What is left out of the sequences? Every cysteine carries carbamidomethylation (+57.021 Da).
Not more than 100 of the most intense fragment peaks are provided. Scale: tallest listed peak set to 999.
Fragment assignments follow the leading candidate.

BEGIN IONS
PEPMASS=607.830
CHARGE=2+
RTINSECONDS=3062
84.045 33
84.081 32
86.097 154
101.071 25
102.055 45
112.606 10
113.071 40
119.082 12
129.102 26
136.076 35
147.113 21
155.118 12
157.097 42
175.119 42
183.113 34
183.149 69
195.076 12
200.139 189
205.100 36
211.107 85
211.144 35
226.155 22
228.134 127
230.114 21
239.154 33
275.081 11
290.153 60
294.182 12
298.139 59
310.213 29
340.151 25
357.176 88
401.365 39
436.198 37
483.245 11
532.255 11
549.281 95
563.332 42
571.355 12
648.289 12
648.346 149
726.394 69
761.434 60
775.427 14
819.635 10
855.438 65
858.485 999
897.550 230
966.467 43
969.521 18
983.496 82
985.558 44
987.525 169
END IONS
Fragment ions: 175.119 is y1; 436.198 is y3; 549.281 is y4; 648.346 is y5; 761.434 is y6; 858.485 is y7; 987.525 is y8; 228.134 is b2; 357.176 is b3; 532.255 is y4-NH3; 969.521 is y8-H2O; 211.107 is b2-NH3; 340.151 is b3-NH3; 200.139 is a2; 183.149 is internal PI-CO; 211.144 is internal PI; 310.213 is internal PIV; 84.045 is imm(E-H2O); 86.097 is imm(L/I); 102.055 is imm(E)
Putative IDs:
* NLEPIVLCTR, confident, 99%
Mods: only the fixed ones | Chemical formula: C52H91N15O16S | Monoisotopic mass: 1213.6489 Da | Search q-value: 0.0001 | Source protein: Titin (A0A5K4F423) | Protein positions: 8505-8514 | Observed mass: 1213.645 Da | Order not fixed by the main ion series: N1-L2, C8-T9
Probably co-isolated: TMQEYAAVFR [z=2] - 563.332 is y5; 726.394 is y6; 855.438 is y7; 983.496 is y8

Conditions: This one is from Schistosoma mansoni. Experimental condition: material: esophageal fragment of adult worm; time: adult, 45 days after mouse infection. Protease: trypsin. The experiment used Q Exactive HF as its mass spectrometer.